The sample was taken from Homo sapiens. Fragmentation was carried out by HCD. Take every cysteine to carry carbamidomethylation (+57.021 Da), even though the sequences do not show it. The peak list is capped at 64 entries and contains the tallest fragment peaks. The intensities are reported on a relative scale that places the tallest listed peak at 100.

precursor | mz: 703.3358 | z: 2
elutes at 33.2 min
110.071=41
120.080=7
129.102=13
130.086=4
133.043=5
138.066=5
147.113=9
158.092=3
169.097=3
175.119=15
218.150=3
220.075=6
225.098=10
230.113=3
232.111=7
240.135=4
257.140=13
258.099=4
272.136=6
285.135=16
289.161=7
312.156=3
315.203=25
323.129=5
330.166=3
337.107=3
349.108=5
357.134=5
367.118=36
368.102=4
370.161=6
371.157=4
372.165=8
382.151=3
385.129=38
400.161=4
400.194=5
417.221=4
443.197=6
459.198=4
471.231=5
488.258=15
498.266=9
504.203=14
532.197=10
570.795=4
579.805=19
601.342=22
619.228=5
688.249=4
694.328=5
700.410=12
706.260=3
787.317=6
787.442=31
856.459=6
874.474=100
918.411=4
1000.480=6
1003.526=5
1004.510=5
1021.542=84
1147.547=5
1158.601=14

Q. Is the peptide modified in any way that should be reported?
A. Negative.

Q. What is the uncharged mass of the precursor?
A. In daltons, 1404.657, from (m/z − 1.00728) × 2.

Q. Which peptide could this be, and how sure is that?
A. CSHFSSVLAQNR
Match probability: 99%

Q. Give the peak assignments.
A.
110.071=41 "immonium H"
120.080=7 "immonium F"
129.102=13 "?"
130.086=4 "?"
133.043=5 "a1"
138.066=5 "?"
147.113=9 "?"
158.092=3 "y1-NH3"
169.097=3 "?"
175.119=15 "y1"
218.150=3 "?"
220.075=6 "a2"
225.098=10 "internal-SH"
230.113=3 "?"
232.111=7 "?"
240.135=4 "?"
257.140=13 "internal-HF-CO"
258.099=4 "?"
272.136=6 "y2-NH3"
285.135=16 "internal-HF"
289.161=7 "y2"
312.156=3 "?"
315.203=25 "?"
323.129=5 "?"
330.166=3 "?"
337.107=3 "?"
349.108=5 "?"
357.134=5 "a3"
367.118=36 "b3-H2O"
368.102=4 "?"
370.161=6 "?"
371.157=4 "?"
372.165=8 "internal-SHF"
382.151=3 "?"
385.129=38 "b3"
400.161=4 "?"
400.194=5 "y3-NH3"
417.221=4 "y3"
443.197=6 "?"
459.198=4 "internal-SHFS"
471.231=5 "y4-NH3"
488.258=15 "y4"
498.266=9 "?"
504.203=14 "a4"
532.197=10 "b4"
570.795=4 "y10-H2O++"
579.805=19 "y10++"
601.342=22 "y5"
619.228=5 "b5"
688.249=4 "b6-H2O"
694.328=5 "precursor-H2O++"
700.410=12 "y6"
706.260=3 "b6"
787.317=6 "b7-H2O"
787.442=31 "y7"
856.459=6 "y8-H2O"
874.474=100 "y8"
918.411=4 "b8"
1000.480=6 "?"
1003.526=5 "y9-H2O"
1004.510=5 "y9-NH3"
1021.542=84 "y9"
1147.547=5 "?"
1158.601=14 "y10"

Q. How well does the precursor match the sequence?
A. We calculate m/z 703.3357, so the error is +0.2 ppm.

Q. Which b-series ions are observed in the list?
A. b3, b4, b5, b6 and b8.

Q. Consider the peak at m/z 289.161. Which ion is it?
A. Ion: y2. m/z: 289.161. Corresponds to the last 2 residues (NR), charge 1+.